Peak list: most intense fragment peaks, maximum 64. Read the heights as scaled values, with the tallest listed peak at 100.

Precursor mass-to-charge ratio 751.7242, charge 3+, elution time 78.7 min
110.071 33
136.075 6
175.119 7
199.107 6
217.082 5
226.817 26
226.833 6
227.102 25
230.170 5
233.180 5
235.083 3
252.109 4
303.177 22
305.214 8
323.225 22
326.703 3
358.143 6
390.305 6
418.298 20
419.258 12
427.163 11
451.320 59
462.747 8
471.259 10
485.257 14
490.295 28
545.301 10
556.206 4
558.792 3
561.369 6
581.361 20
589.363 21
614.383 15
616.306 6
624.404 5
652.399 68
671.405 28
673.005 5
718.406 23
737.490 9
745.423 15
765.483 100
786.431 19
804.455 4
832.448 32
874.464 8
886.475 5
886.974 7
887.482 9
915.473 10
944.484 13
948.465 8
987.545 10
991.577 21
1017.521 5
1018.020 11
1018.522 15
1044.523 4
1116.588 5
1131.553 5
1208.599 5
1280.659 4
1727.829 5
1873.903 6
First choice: (tmtpro)-IYALPEMSEEDGYK(tmtpro) - very high, 99%
Modified residues: a TMTpro tag on the N-terminus and a TMTpro tag on K14
Monoisotopic mass: 2252.1532 Da
Precursor mass error: -1.1 ppm
Residues whose order the peaks leave open: P5-E6
Ion assignments:
mz,ion
136.075,imm. Y
199.107,int PE-CO
217.082,int SE
227.102,int PE
305.214,tag ion
358.143,int PEM
390.305,a1
418.298,b1
451.320,y1
581.361,b2
614.383,y2
624.404,a3
652.399,b3
671.405,y3
737.490,a4
765.483,b4
786.431,y4
915.473,y5
991.577,b6
1044.523,y6
1131.553,y7

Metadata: Digestion protease: trypsin. For these measurements the instrument was Orbitrap Fusion Lumos.